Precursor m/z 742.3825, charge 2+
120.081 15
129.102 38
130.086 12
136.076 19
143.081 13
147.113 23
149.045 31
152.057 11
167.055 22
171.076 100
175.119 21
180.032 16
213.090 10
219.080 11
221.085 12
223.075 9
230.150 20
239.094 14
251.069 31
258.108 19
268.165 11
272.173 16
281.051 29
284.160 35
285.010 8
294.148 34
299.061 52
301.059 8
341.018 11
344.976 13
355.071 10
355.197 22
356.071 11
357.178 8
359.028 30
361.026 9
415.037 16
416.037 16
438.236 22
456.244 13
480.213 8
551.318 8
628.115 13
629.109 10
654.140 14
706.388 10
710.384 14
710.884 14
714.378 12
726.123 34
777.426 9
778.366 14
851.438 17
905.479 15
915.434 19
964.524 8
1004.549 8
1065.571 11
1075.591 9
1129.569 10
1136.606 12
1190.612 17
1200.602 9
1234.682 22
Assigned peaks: 147.113: y1; 294.148: y2; 480.213: y4; 778.366: y7; 915.434: y8; 1129.569: y10; 1200.602: y11; 171.076: b1; 284.160: b2; 355.197: b3; 456.244: b4; 706.388: b6; 777.426: b7; 905.479: b8; 1004.549: b9; 1075.591: b10; 1190.612: b11; 129.102: y1-H2O; 130.086: y1-NH3; 230.150: y2-CH4SO; 714.378: y7-CH4SO; 851.438: y8-CH4SO; 964.524: y9-CH4SO; 1065.571: y10-CH4SO; 1136.606: y11-CH4SO; 438.236: b4-H2O; 551.318: b5-H2O; 143.081: a1; 710.384: prec-CH4SO++; 710.884: prec-CH4SO++ M+1
Best candidate: [+42.0106]-QIATLHAQVADM[+15.9949]K
Certainty: 0.90
Mods: acetylation on the N-terminus and oxidation on M12; Elemental formula: C63H106N18O21S; Calculated monoisotopic mass: 1482.7501 Da; Share of listed intensity explained: 49%; Protein's organism: Homo sapiens; Stretches of unproven order: none

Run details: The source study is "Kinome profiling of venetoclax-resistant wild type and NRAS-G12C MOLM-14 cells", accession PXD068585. The analysed material came from Homo sapiens. The protein sample was treated with trypsin for digestion. Spectra were recorded on Q Exactive HF using HCD fragmentation.